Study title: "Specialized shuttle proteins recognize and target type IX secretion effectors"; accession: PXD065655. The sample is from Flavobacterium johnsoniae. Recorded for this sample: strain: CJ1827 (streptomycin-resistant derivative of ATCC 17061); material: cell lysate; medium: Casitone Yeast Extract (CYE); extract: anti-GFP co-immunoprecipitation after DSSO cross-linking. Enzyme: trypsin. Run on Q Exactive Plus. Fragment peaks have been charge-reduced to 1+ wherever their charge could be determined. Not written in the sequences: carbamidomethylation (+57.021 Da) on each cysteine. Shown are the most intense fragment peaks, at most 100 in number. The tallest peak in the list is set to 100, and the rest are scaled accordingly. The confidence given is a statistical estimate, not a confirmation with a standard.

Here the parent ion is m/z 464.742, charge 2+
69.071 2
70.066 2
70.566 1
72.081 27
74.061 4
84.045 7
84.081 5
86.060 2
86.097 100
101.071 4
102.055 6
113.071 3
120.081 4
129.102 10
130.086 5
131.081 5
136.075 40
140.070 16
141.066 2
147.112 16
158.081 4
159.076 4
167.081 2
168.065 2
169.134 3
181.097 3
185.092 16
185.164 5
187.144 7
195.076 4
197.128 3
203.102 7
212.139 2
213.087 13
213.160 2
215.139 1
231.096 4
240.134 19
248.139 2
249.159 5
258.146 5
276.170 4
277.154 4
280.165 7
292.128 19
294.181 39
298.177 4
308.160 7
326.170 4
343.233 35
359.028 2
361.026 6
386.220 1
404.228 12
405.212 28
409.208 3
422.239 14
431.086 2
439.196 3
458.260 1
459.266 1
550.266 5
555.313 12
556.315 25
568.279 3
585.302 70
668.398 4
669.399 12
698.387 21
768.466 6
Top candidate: ETIYQFK (almost certain, 99%)
Calculated monoisotopic mass: 927.4702 Da
Bond coverage: 5 of 6
Precursor neutral mass: 927.469 Da
Residues the ladder does not order: E1-T2
Fragment matches:
immonium T	74.061
immonium E-H2O	84.045
immonium K-NH3	84.081
immonium L/I	86.097
immonium Q	101.071
a1	102.055
immonium F	120.081
y1-H2O	129.102
y1-NH3	130.086
immonium Y	136.075
y1	147.112
TI-CO internal	187.144
TI-H2O internal	197.128
a2	203.102
b2-H2O	213.087
TI internal	215.139
b2	231.096
y2-H2O	276.170
y2-NH3	277.154
YQ internal	292.128
y2	294.181
b3-H2O	326.170
y3-H2O	404.228
y3-NH3	405.212
y3	422.239
YQF internal	439.196
y4-NH3	568.279
y4	585.302
y5	698.387